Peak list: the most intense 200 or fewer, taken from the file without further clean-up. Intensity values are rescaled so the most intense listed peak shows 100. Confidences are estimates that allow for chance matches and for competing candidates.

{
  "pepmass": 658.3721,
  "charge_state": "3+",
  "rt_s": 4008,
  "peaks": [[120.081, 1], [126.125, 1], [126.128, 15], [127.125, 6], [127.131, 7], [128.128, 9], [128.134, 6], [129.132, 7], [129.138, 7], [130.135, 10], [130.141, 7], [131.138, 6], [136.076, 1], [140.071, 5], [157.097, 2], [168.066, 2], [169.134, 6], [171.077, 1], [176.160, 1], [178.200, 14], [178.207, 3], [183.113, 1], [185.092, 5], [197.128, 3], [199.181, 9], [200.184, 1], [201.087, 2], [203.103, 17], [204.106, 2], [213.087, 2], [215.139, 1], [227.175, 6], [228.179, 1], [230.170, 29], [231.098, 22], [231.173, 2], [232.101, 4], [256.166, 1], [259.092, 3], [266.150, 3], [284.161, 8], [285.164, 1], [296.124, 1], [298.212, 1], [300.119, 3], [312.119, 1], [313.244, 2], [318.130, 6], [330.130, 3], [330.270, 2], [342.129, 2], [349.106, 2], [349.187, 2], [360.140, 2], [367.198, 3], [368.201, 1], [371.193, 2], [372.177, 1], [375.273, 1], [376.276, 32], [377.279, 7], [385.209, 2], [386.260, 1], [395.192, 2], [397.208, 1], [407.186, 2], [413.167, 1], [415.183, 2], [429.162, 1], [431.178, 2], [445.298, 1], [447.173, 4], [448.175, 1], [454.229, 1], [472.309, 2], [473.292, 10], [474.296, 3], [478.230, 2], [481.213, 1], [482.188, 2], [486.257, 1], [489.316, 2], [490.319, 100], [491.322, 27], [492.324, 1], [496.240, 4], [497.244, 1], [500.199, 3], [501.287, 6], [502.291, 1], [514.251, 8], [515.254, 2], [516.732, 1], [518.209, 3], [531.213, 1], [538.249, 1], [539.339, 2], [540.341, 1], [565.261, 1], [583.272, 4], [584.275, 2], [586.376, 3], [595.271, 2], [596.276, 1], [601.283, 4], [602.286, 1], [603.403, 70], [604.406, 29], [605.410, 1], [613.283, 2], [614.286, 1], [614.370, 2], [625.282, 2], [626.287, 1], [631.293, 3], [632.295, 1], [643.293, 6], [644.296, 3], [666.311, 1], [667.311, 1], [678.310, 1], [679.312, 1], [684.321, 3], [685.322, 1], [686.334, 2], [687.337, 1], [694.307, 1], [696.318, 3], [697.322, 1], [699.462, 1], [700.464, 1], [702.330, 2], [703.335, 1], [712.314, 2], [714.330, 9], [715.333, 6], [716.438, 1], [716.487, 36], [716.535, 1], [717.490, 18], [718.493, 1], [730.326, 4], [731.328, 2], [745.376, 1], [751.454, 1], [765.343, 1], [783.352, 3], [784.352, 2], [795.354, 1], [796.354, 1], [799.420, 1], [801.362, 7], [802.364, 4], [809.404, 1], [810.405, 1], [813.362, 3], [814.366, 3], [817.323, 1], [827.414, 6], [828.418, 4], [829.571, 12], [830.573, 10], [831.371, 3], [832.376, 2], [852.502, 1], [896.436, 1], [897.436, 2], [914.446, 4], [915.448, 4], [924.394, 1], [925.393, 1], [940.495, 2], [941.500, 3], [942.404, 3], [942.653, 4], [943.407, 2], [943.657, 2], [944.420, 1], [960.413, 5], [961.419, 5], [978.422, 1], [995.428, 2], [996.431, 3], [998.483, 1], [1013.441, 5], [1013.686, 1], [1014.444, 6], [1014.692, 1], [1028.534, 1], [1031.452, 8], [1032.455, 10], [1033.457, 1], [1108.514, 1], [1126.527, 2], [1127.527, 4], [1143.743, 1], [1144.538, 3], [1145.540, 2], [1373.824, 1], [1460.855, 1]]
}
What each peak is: y1+ (376.28), y2+ (490.32), y3+ (603.40), y4+ (716.49), y5+ (829.57), y6+ (942.65), y7+ (1013.69), b2+ (231.10), b3+ (318.13), b4+ (415.18), b5+ (514.25), b6+ (601.28), b7+ (702.33), b8+ (831.37), b9+ (960.41), b10+ (1031.45), b11+ (1144.54), y2-H2O+ (472.31), y2-NH3+ (473.29), y3-NH3+ (586.38), y4-NH3+ (699.46), b2-H2O+ (213.09), b3-H2O+ (300.12), b5-H2O+ (496.24), b6-H2O+ (583.27), b7-H2O+ (684.32), b8-H2O+ (813.36), b9-H2O+ (942.40), b10-H2O+ (1013.44), b11-H2O+ (1126.53), a2+ (203.10), a5+ (486.26), internal SP-CO (157.10), internal PV-CO (169.13), internal SP (185.09), internal PV (197.13), internal LL-CO (199.18), internal EA (201.09), internal LL (227.18), internal EE (259.09), internal SPV-H2O (266.15), internal SPV (284.16), internal ALL (298.21), internal EEA-H2O (312.12), internal EEA (330.13), internal TEE-H2O (342.13), internal TEE (360.14), internal SPVS (371.19), internal PVST (385.21), internal TEEA (431.18), internal STEE (447.17), internal PVSTEE (643.29), tag ion (230.17), reporter (126.13), reporter (126.13), reporter (127.13), reporter (127.13), reporter (128.13), reporter (128.13), reporter (129.13), reporter (129.14), reporter (130.14), reporter (130.14), reporter (131.14), internal LL-CO iso1 (200.18), a2+ iso1 (204.11), internal LL iso1 (228.18), tag ion iso1 (231.17), b2+ iso1 (232.10), internal SPV iso1 (285.16), y1+ iso1 (377.28), internal STEE iso1 (448.18), y2-NH3+ iso1 (474.30), y2+ iso1 (491.32), y2+ iso2 (492.32), b5-H2O+ iso1 (497.24), b5+ iso1 (515.25), b6-H2O+ iso1 (584.28), b6+ iso1 (602.29), y3+ iso1 (604.41), y3+ iso2 (605.41), internal PVSTEE iso1 (644.30), b7-H2O+ iso1 (685.32), y4-NH3+ iso1 (700.46), b7+ iso1 (703.34), y4+ iso1 (717.49), y4+ iso2 (718.49), b8-H2O+ iso1 (814.37), y5+ iso1 (830.57), b8+ iso1 (832.38), b9-H2O+ iso1 (943.41), y6+ iso1 (943.66), b9+ iso1 (961.42), b10-H2O+ iso1 (1014.44), y7+ iso1 (1014.69), b10+ iso1 (1032.46), b10+ iso2 (1033.46), b11+ iso1 (1145.54)
Interpretation: TESPVSTEEALLLINK(tmt)
Reliability: near certain
PTMs: a TMT 6/10/11-plex tag on K16
Chemical formula: C84[13C]4H150N19[15N]O30
Theoretical neutral mass: 1972.0931 Da
Error: +0.7 ppm
Intensity explained: 77%
Cleavages seen: 14 of 15
From protein: Vascular non-inflammatory molecule 3 (Vnn3, Q9QZ25)
Precursor neutral mass: 1972.094 Da

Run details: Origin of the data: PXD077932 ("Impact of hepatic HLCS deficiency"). The sample derives from Mus musculus. Recorded for this sample: run type: fraction series; material: liver; genotype: Hlcs floxed; time: 24 h fasted; tmt mix: eGFP-injected control and iCre-injected Hlcs liver knockout; fraction: 16. The proteins were cleaved with trypsin. Run on Orbitrap Fusion Lumos, fragmented with HCD.